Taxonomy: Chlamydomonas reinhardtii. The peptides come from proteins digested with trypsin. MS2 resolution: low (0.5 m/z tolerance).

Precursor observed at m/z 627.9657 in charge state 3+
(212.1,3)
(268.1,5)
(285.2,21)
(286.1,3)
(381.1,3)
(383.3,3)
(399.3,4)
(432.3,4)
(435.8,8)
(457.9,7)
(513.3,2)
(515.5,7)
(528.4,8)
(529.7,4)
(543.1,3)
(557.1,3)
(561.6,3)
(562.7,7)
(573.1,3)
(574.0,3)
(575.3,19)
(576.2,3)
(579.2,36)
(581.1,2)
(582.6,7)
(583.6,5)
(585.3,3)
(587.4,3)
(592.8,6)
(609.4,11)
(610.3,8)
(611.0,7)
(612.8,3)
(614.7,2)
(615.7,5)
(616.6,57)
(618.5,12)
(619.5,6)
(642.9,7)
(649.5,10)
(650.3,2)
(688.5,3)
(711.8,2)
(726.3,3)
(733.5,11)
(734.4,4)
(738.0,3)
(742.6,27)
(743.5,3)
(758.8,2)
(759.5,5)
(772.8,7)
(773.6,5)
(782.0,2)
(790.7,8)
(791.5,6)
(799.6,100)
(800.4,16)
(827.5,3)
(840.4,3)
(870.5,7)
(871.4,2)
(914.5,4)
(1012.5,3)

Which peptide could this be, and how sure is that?
FHNWLENAHDWAVSR
Reliability: 99%

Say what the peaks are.
- b2, 285.2
- b3, 399.3
- y4, 432.3
- y7++, 435.8
- y9++, 528.4
- b9++, 575.3
- y14+++, 579.2
- b4, 585.3
- y10++, 592.8
- y5, 618.5
- y5 isotope, 619.5
- y11++, 649.5
- y6, 733.5
- y6 isotope, 734.4
- y12++, 742.6
- y13-H2O++ or y13-NH3++, 790.7
- y13++, 799.6
- b6, 827.5
- y7, 870.5
- y7 isotope, 871.4
- b8, 1012.5